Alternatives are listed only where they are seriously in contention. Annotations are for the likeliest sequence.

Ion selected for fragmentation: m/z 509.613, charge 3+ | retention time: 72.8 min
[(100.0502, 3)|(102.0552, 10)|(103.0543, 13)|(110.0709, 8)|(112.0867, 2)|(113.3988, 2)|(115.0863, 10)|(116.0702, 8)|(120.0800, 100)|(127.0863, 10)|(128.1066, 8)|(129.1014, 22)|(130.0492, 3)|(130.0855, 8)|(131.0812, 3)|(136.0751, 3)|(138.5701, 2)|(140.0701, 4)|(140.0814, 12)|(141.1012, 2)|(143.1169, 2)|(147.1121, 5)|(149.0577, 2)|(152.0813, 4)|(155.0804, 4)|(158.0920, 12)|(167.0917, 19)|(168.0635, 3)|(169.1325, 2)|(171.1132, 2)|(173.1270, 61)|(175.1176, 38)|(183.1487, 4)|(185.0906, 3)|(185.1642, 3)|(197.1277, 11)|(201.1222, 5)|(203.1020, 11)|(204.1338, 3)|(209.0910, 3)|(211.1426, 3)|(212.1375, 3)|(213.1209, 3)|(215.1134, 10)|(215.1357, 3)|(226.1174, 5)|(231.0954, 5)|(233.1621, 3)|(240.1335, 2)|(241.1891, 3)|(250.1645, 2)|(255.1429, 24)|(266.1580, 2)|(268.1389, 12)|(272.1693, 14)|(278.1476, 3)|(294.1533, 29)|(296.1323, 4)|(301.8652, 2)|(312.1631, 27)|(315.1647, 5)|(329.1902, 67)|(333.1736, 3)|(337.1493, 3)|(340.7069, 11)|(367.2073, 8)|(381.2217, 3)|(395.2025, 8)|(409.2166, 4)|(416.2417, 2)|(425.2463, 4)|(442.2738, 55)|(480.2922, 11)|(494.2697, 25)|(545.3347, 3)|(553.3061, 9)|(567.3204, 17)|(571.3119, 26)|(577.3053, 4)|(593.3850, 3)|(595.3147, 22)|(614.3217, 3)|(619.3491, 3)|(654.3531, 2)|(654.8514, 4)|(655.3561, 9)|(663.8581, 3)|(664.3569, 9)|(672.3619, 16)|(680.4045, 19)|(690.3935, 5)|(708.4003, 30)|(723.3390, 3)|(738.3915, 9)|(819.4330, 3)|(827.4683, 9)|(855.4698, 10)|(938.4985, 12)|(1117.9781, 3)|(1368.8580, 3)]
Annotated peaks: 175.1176 y1 +R, 272.1693 y2 +P, 329.1902 y3 +G, 442.2738 y4 +I, 571.3119 y5 +E, 672.3619 y6 +T, 819.4330 y7 +F, 614.3217 y10^2+ +H[+57.0215]TL, 663.8581 y11^2+ +V, 201.1222 b2 +SI, 494.2697 b4 +VH[+57.0215], 595.3147 b5 +T, 708.4003 b6 +L, 855.4698 b7 +F, 158.0920 y1-NH3, 255.1429 y2-NH3, 312.1631 y3-NH3, 425.2463 y4-NH3, 553.3061 y5-H2O, 654.3531 y6-H2O, 654.8514 y11-H2O^2+, 577.3053 b5-H2O, 690.3935 b6-H2O, 938.4985 b8-H2O, 173.1270 a2, 567.3204 a5, 680.4045 a6, 827.4683 a7, 127.0863 internal GP-CO, 143.1169 internal IG-CO, 155.0804 internal GP, 171.1132 internal IG, 197.1277 internal TL-H2O, 203.1020 internal TE-CO, 215.1357 internal TL, 231.0954 internal TE, 266.1580 internal VH[+57.0215]-CO, 268.1389 internal H[+57.0215]T-CO, 294.1533 internal VH[+57.0215], 296.1323 internal H[+57.0215]T, 395.2025 internal VH[+57.0215]T, 409.2166 internal H[+57.0215]TL, 102.0552 imm(E), 110.0709 imm(H), 112.0867 imm(R-NH3), 120.0800 imm(F)
Suggested sequence: SIVH[+57.0215]TLFTEIGPR [very likely, 85%]
Mods: carbamidomethylation on H4
Chemical formula: C69H111N19O20
Share of listed intensity explained: 73%
Taxon: Streptomyces coelicolor
Neutral mass: 1525.817 Da
Order not shown by the fragments: S1-I2

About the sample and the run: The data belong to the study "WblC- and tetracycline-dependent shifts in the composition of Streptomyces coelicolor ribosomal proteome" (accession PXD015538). Material from Streptomyces coelicolor A3(2) was analysed. Experimental condition: strain: A3(2); material: 70S ribosome fraction; genotype: wblC deletion mutant; treatment: tetracycline; dose: 0.25 µg/ml; time: 2 h. The protease here was trypsin. The peptide ions were fragmented by HCD; the mass spectrometer was Q Exactive.